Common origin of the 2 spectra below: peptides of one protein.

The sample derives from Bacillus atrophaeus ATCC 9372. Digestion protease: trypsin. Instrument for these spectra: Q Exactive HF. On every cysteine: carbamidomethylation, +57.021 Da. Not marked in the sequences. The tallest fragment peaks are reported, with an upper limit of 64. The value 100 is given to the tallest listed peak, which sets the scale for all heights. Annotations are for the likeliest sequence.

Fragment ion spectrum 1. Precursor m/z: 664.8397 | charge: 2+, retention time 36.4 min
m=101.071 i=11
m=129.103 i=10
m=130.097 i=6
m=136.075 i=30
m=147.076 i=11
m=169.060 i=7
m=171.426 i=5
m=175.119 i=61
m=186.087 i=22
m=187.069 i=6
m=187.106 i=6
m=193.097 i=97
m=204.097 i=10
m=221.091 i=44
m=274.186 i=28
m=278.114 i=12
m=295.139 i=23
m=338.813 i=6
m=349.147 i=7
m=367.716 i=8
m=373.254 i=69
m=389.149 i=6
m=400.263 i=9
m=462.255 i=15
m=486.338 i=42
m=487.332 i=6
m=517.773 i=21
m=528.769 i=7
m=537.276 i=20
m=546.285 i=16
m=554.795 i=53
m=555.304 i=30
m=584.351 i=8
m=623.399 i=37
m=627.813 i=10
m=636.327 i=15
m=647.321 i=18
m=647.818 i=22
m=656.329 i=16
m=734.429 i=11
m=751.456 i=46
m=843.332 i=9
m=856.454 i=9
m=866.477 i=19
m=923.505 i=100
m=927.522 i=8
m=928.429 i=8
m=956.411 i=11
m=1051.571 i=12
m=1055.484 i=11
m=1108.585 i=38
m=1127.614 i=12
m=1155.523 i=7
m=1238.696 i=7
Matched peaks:
175.119 → y1 +R
274.186 → y2 +V
373.254 → y3 +V
486.338 → y4 +I
623.399 → y5 +H
751.456 → y6 +Q
866.477 → y7 +D
923.505 → y8 +G
462.255 → y8(2+)
1051.571 → y9 +Q
1108.585 → y10 +G
554.795 → y10(2+)
636.327 → y11(2+) +Y
221.091 → b2 +GY
278.114 → b3 +G
843.332 → b8
956.411 → b9 +I
1055.484 → b10 +V
734.429 → y6-NH3
367.716 → y6-NH3(2+)
517.773 → y9-NH3(2+)
546.285 → y10-NH3(2+)
627.813 → y11-NH3(2+)
389.149 → b4-NH3
193.097 → a2
928.429 → a9
656.329 → p-NH3(2+)
186.087 → int GQ
349.147 → int YGQ
101.071 → imm. Q
136.075 → imm. Y
ID: GYGQGDQHIVVR
Confidence in the match: secure, 99%

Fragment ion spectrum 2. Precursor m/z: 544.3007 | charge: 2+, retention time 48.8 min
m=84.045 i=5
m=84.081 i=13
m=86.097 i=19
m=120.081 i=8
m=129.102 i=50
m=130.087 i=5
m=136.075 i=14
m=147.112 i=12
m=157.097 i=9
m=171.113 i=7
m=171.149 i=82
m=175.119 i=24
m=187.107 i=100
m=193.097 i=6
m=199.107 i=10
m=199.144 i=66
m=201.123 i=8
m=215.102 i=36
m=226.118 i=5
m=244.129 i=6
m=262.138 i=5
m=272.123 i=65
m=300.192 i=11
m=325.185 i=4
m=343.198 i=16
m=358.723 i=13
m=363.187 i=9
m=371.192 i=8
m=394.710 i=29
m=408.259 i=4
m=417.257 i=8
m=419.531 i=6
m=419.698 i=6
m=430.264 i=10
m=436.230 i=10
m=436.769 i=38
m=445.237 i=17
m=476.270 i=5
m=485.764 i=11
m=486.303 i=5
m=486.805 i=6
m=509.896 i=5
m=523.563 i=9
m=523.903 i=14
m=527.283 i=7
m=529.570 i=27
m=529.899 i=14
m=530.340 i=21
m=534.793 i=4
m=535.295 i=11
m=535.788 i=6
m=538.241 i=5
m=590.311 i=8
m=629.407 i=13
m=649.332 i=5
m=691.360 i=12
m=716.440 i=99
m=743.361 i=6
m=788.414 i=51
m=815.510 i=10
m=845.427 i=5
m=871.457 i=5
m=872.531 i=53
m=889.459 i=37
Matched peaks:
147.112 → y1 +K
262.138 → y2 +D
363.187 → y3 +T
476.270 → y4 +L
590.311 → y5 +N
691.360 → y6 +T
788.414 → y7 +P
394.710 → y7(2+)
889.459 → y8 +T
445.237 → y8(2+)
199.144 → b2 +VV
300.192 → b3 +T
129.102 → y1-H2O
130.087 → y1-NH3
244.129 → y2-H2O
871.457 → y8-H2O
436.230 → y8-H2O(2+)
485.764 → y9-H2O(2+)
171.149 → a2
535.295 → p-H2O(2+)
535.788 → p-NH3(2+)
527.283 → int PTNLT
84.081 → imm. K-NH3
86.097 → imm. L/I
ID: VVTPTNLTDK
Confidence in the match: probable, 90%
Probably co-isolated: DVGVSVLNKR, 2+, precursor 543.82. Ions: y1 175.119, b2 215.102, b3 272.123, b4 371.192, y3 417.257, y4 530.340, y5 629.407, y6 716.440, y7 815.510, y8 872.531

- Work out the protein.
  Chaperone protein DnaJ (dnaJ, A0ABM5LZD0).

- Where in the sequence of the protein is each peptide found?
  GYGQGDQHIVVR (316-327), VVTPTNLTDK (328-337).

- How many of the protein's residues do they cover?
  6%, that is 22 of 371 residues.